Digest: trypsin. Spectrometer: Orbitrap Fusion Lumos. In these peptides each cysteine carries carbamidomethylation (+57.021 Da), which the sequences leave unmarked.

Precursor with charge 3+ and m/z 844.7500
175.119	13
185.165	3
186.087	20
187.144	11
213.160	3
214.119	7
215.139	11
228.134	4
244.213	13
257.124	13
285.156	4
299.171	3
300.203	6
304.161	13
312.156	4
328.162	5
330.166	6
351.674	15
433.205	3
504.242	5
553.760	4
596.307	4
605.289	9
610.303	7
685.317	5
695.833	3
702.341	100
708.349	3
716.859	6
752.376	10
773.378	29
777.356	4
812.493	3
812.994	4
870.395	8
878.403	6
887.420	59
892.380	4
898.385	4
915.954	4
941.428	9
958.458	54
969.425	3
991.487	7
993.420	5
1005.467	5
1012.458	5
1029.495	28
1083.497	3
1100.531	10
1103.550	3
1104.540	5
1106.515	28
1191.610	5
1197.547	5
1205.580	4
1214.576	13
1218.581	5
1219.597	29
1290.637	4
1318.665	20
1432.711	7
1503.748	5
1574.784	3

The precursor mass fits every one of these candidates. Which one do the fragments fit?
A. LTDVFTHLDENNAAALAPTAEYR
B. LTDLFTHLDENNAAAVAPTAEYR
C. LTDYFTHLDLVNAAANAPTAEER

Option C. How many b and y ions does each candidate match? 3 for A, 3 for B and 28 for C.

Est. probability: 0.98
Assignments: 175.119 = y1, 304.161 = y2, 433.205 = y3, 504.242 = y4, 605.289 = y5, 702.341 = y6, 351.674 = y6 2+, 773.378 = y7, 887.420 = y8, 958.458 = y9, 1029.495 = y10, 1100.531 = y11, 1214.576 = y12, 215.139 = b2, 330.166 = b3, 878.403 = b7, 991.487 = b8, 1106.515 = b9, 553.760 = b9 2+, 1219.597 = b10, 610.303 = b10 2+, 1318.665 = b11, 1432.711 = b12, 716.859 = b12 2+, 1503.748 = b13, 752.376 = b13 2+, 1574.784 = b14, 915.954 = b17 2+, 685.317 = y6-NH3, 870.395 = y8-NH3, 941.428 = y9-NH3, 1083.497 = y11-NH3, 1197.547 = y12-NH3, 312.156 = b3-H2O, 708.349 = b12-NH3 2+, 187.144 = a2, 1191.610 = a10, 185.165 = internal-LV-CO, 186.087 = internal-NA, 213.160 = internal-LV, 214.119 = internal-VN, 257.124 = internal-NAA, 285.156 = internal-VNA, 328.162 = internal-NAAA